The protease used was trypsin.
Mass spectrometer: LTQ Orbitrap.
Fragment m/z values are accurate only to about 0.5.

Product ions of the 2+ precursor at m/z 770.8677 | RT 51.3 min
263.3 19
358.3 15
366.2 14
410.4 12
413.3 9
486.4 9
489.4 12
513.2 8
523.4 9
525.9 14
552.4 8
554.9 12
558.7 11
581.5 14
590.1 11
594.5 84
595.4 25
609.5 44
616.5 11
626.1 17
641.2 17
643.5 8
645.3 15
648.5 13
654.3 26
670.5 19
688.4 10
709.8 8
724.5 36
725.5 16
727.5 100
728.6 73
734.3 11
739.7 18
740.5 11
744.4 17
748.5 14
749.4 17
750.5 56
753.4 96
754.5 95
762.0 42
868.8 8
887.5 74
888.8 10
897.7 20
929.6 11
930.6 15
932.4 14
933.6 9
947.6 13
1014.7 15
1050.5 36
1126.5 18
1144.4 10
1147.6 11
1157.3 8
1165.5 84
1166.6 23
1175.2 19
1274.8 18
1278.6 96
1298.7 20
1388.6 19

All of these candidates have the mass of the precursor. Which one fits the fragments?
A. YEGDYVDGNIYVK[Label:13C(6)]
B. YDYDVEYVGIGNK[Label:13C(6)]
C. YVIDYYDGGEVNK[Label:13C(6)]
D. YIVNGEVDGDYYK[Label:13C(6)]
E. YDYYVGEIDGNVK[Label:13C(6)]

Option C.

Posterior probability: 0.99
Peaks accounted for: b2 263.3; b3-H2O 358.3; y3 366.2; y9++ 525.9; y5 552.4; y6 609.5; b5 654.3; y7 724.5; y7 iso1 725.5; parent-H2O++ 762.0; y8 887.5; b7 932.4; b7 iso1 933.6; y9 1050.5; y10-H2O or a10 1147.6; y10 1165.5; y10 iso1 1166.6; y11 1278.6; b12 1388.6